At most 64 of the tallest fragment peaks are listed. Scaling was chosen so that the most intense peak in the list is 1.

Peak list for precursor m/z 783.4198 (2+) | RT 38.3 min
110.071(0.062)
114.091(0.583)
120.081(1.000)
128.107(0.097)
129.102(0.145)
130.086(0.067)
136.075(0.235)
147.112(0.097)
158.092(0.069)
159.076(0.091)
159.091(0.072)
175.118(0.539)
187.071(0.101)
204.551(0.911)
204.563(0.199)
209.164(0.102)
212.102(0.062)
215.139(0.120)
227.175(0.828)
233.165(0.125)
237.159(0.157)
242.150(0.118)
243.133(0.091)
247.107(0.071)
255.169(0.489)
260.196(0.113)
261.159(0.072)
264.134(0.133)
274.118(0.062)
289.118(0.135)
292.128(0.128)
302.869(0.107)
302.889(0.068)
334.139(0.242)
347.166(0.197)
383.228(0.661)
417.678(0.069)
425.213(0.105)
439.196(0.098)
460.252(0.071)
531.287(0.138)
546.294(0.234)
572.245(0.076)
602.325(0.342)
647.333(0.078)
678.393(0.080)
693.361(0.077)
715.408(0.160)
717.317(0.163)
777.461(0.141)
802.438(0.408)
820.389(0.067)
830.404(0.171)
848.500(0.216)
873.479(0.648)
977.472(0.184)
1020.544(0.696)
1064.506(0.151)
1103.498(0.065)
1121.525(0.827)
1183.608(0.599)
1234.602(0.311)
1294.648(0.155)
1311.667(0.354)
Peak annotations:
120.08 → imm(F)
227.18 → a2
1020.54 → y10
383.23 → b3
873.48 → y9
1183.61 → y11
114.09 → a1
175.12 → y1
255.17 → b2
802.44 → y8
1311.67 → y12
602.33 → y6
136.08 → imm(Y)
546.29 → b4
347.17 → y3
715.41 → y7
237.16 → b2-H2O
1294.65 → y12-NH3
531.29 → y5
264.13 → int(QY-CO)
292.13 → int(QY)
242.15 → int(IQ)
439.20 → int(QYF)
159.08 → int(AS)
647.33 → y12-H2O^2
693.36 → b5
460.25 → y4
158.09 → y1-NH3
Matches:
- (+42.01)-VIQYFASIAAIGDR, probable, 85%
Modifications: acetylation on the N-terminus | Calculated monoisotopic mass: 1564.8249 Da | Explained intensity: 62% | Bonds covered: 11 of 13 | From protein: Myosin-6 (Myh6, Q02566) | Location: 191-204 | Measured neutral mass: 1564.825 Da | Residues whose order the peaks leave open: V1-I2, G12-D13

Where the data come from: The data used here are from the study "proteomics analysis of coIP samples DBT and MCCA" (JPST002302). The sample is from Mus musculus. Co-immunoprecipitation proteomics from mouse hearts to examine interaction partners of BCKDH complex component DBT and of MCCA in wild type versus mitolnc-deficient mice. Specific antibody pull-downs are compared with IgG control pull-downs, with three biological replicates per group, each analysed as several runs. Sample details: treatment: anti-MCCA antibody pull-down. The proteins underwent trypsin digestion. MS instrument: Q Exactive | fragmentation: HCD.